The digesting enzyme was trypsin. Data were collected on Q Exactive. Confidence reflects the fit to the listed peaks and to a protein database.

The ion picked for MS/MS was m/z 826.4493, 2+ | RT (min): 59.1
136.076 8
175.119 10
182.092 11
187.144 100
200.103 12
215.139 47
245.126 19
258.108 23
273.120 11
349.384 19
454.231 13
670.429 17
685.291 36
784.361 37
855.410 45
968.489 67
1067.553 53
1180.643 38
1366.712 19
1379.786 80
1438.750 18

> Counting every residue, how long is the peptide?
Its length is 16 residues.

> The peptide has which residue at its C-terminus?
Residue: lysine (K).

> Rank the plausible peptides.
TIAGEIVLAVC(+57.02)GSSFK 99%

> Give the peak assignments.
- 187.144: a2
- 215.139: b2
- 258.108: AGE internal
- 454.231: b5-H2O
- 685.291: y6
- 784.361: y7
- 855.410: y8
- 968.489: y9
- 1067.553: y10
- 1180.643: y11
- 1366.712: y13